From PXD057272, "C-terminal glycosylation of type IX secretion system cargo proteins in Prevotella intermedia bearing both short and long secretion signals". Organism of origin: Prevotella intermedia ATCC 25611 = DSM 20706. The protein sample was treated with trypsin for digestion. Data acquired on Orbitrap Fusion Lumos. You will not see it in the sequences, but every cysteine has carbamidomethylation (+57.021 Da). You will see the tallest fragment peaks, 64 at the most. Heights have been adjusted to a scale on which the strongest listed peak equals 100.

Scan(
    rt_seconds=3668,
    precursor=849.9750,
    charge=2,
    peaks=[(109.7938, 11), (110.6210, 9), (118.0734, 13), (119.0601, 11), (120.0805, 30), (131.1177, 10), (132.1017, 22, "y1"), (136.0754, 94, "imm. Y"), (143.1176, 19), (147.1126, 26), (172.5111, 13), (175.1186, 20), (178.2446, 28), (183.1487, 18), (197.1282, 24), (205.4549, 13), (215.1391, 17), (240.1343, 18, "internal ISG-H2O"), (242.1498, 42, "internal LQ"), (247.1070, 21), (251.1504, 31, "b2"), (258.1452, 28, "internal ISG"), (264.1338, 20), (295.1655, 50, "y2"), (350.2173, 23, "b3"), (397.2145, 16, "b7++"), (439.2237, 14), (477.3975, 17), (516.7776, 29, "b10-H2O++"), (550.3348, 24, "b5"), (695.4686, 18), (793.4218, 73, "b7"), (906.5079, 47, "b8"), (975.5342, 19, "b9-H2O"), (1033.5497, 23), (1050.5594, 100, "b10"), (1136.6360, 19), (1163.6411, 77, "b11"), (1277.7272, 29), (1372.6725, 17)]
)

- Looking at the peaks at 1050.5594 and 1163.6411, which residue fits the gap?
  The difference is 113.0817, which corresponds to leucine or isoleucine (L/I), residue mass 113.0841.

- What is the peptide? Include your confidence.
  HLVTVNEISGILQYL
Estimated confidence: 99%
Other contenders: n/a

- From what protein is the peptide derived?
  Oxidase (CTM50_05380, A0A2D3NCU6), residues 219 to 233 (shared; other genes: 3).